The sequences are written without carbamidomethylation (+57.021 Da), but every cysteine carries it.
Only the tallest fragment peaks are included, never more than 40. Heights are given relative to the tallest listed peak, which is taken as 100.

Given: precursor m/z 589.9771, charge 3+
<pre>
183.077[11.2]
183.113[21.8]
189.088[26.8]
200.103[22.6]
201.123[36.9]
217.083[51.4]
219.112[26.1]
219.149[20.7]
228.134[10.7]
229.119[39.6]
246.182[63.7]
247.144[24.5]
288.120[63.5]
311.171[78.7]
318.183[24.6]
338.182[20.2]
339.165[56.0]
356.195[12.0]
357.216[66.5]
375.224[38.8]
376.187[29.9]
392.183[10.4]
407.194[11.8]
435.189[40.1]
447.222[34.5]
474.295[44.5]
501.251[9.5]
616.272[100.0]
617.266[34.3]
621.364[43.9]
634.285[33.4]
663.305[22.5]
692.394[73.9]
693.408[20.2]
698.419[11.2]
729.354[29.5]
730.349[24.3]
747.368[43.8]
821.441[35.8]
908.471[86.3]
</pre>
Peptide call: QAGVYDLLSEAFVEVK [0.99]
Modifications: none; Chemical formula: C81H126N18O26; Intensity explained: 90%; Cleavages seen: 11 of 15; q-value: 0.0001; Order not shown by the fragments: Q1-A2, G3-V4, Y5-D6, V15-K16
Assignments: [(183.077, "b2-NH3"), (183.113, "int(LS-H2O)"), (189.088, "int(SE-CO)"), (200.103, "b2"), (201.123, "int(LS)"), (217.083, "int(SE)"), (219.112, "int(AF)"), (219.149, "int(FV-CO)"), (228.134, "int(AGV)"), (229.119, "int(DL)"), (246.182, "y2"), (247.144, "int(FV)"), (288.120, "int(SEA)"), (318.183, "int(AFV)"), (338.182, "b4-H2O"), (339.165, "b4-NH3"), (356.195, "b4"), (357.216, "y3-H2O"), (375.224, "y3"), (376.187, "int(FVE)"), (392.183, "int(YDL)"), (435.189, "int(GVYD)"), (447.222, "int(EAFV)"), (474.295, "y4"), (501.251, "b5-H2O"), (616.272, "b6-H2O"), (617.266, "b6-NH3"), (621.364, "y5"), (634.285, "b6"), (692.394, "y6"), (729.354, "b7-H2O"), (730.349, "b7-NH3"), (747.368, "b7"), (821.441, "y7"), (908.471, "y8")]

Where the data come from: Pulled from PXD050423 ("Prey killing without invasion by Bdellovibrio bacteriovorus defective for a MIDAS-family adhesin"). Experimental condition: organism: Escherichia coli prey with Bdellovibrio bacteriovorus predator; strain: B. bacteriovorus HD100 Δbd0875 on E. coli S17-1; material: empty bdelloplasts enriched by Percoll gradient; genotype: predator deletion of bd0875 (MIDAS adhesin). The proteins were cleaved with trypsin. These are HCD spectra acquired on Q Exactive.